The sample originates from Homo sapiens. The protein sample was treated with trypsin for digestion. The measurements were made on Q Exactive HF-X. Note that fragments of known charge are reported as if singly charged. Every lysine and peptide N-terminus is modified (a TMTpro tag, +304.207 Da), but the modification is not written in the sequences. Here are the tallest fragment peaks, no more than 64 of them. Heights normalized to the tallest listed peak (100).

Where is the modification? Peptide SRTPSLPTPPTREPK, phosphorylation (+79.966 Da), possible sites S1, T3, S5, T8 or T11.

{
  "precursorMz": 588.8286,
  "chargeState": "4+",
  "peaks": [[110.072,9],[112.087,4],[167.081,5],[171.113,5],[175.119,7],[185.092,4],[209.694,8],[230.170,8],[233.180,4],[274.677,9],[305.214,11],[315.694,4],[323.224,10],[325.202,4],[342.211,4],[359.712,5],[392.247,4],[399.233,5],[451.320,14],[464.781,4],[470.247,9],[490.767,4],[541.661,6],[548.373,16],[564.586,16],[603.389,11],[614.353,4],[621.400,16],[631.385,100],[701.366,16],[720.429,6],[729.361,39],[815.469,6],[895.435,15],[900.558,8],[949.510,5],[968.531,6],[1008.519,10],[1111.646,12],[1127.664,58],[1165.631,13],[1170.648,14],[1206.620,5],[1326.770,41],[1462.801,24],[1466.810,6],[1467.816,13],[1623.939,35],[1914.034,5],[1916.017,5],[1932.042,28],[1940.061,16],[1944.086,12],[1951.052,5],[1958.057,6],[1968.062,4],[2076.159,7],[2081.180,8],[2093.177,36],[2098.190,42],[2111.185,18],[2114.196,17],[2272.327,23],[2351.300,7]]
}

The answer is T3, corresponding to SRT(ph)PSLPTPPTREPK. Checked against b(2)++ at 274.677 and b(1) at 392.247: T3 fits, no fit for S1. Judged by b(3) at 729.361 and y(12) at 1623.939, the fit is to T3 and not to S5. It is T3, and not T8, that fits b(3) at 729.361, y(9) at 1326.770 and y(12) at 1623.939.

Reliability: 0.95
Ion assignments: imm R-NH3 at 112.087; b(2)++ at 274.677; intact tag at 305.214; b(1) at 392.247; y(1) at 451.320; b(6)-H3PO4++ at 464.781; y(2) at 548.373; b(3)-H3PO4 at 631.385; a(3) at 701.366; y(10)++ at 720.429; b(3) at 729.361; b(5)-H3PO4 at 815.469; b(5)-H2O at 895.435; b(6)-H2O at 1008.519; y(7)-NH3 at 1111.646; b(8)-H2O at 1206.620; y(9) at 1326.770; y(12) at 1623.939